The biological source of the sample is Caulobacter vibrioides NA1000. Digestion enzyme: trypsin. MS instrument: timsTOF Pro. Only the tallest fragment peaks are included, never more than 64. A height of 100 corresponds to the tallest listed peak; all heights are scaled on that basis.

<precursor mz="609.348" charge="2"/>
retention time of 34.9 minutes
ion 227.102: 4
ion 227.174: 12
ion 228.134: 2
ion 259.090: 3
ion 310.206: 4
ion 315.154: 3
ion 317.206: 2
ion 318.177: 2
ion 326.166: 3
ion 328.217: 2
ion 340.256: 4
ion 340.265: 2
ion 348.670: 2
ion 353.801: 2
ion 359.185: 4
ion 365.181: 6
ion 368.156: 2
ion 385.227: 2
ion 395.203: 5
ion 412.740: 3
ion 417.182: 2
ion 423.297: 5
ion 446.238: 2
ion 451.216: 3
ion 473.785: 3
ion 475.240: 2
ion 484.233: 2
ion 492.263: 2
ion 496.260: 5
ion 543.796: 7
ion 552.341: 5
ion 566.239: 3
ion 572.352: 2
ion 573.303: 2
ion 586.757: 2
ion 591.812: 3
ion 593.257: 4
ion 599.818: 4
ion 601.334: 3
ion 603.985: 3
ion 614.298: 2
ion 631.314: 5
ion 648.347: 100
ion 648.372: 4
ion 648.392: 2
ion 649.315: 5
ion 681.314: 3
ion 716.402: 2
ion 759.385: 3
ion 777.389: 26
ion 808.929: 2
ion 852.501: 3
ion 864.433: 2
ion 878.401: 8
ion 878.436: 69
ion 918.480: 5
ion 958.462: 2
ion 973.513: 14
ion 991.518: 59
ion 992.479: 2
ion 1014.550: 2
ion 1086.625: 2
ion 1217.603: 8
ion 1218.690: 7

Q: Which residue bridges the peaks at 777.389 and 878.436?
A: Observed 101.047, residue mass 101.048, matched to threonine (T).

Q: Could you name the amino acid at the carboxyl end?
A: R = arginine.

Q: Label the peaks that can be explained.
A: 395.203 = y3 +GYR, 648.347 = y6 +PGV, 777.389 = y7 +E, 878.436 = y8 +T, 991.518 = y9 +L, 496.260 = y9²⁺, 227.174 = b2 +LI, 340.256 = b3 +L, 631.314 = y6-NH3, 759.385 = y7-H2O, 973.513 = y9-H2O, 543.796 = y10-H2O²⁺, 423.297 = b4-H2O, 552.341 = b5-H2O, 227.102 = int EP

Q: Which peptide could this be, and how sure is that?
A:
- LILTEPGVGYR - 99%

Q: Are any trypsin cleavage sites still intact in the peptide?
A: No missed cleavages.